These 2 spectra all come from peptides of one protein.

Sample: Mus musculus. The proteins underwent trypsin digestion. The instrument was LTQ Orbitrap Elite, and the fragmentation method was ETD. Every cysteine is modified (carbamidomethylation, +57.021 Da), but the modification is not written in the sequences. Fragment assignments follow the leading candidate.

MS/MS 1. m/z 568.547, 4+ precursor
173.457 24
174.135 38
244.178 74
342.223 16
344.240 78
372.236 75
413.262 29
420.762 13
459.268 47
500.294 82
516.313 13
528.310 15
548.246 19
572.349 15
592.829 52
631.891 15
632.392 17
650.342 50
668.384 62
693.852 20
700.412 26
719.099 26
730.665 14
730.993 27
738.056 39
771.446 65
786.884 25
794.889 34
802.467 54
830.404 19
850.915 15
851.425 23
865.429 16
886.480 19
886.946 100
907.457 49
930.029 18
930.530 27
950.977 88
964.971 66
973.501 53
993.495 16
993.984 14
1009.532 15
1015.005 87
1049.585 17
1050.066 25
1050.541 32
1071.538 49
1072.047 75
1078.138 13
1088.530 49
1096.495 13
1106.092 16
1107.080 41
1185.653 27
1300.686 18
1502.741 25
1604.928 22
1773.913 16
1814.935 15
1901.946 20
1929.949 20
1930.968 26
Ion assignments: 516.313: y4 | 244.178: z2 +LK | 372.236: z3 +Q | 500.294: z4 +Q | 420.762: z7^2 +RAL | 528.310: z9^2 +SQ | 592.829: z10^2 +E | 650.342: z11^2 +D | 693.852: z12^2 +S | 786.884: z14^2 +AD | 850.915: z15^2 +Q | 907.457: z16^2 +L | 964.971: z17^2 +D | 993.495: z18^2 +G | 174.135: c1 +R | 344.240: c3 +LG | 459.268: c4 +D | 572.349: c5 +L | 700.412: c6 +Q | 771.446: c7 +A | 886.480: c8 +D | 973.501: c9 +S | 1088.530: c10 +D | 794.889: c14^2 | 830.404: c15^2 +A | 886.946: c16^2 +L | 950.977: c17^2 +Q | 1015.005: c18^2 +Q | 1071.538: c19^2 +L | 1185.653: z10+H | 1300.686: z11+H | 1502.741: z13+H | 1929.949: z17+H | 1072.047: c19^2 M+1 | 1930.968: z17+H M+1
Best hit: RLGDLQADSDESQRALQQLK
Reliability: 0.99

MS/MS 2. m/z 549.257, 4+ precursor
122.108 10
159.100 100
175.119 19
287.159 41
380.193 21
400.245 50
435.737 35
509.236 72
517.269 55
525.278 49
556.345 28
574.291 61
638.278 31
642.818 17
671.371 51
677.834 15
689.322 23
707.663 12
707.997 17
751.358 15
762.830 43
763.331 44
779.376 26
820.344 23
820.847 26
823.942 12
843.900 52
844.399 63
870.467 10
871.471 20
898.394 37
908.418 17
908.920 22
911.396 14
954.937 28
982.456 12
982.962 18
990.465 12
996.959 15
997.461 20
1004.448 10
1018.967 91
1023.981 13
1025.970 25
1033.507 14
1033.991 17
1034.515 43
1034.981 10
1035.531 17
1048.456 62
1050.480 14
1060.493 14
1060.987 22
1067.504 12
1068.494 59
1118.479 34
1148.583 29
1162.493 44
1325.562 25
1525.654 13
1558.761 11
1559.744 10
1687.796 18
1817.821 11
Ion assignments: 175.119: y1 +R | 159.100: z1 +R | 287.159: z2 +Q | 400.245: z3 +L | 556.345: z4 +R | 671.371: z5 +D | 870.467: z7 +AQ | 435.737: z7^2 | 517.269: z8^2 +Y | 574.291: z9^2 +N | 642.818: z10^2 +H | 779.376: z12^2 +LC | 843.900: z13^2 +E | 908.418: z14^2 +E | 1060.987: z17^2 +ASF | 707.663: z17^3 | 380.193: c4 | 509.236: c5 +E | 638.278: c6 +E | 751.358: c7 +L | 911.396: c8 +C | 1048.456: c9 +H | 1162.493: c10 +N | 1325.562: c11 +Y | 762.830: c13^2 +AQ | 820.344: c14^2 +D | 898.394: c15^2 +R | 954.937: c16^2 +L | 1018.967: c17^2 +Q | 871.471: z7+H | 1148.583: z9+H | 1558.761: z12+H | 1687.796: z13+H | 707.997: z17^3 M+1 | 763.331: c13^2 M+1 | 820.847: c14^2 M+1 | 844.399: z13^2 M+1 | 908.920: z14^2 M+1
Best hit: GASFEELCHNYAQDRLQR
Reliability: 0.99

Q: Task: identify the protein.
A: Unconventional myosin-XVIIIa (Myo18a, Q9JMH9).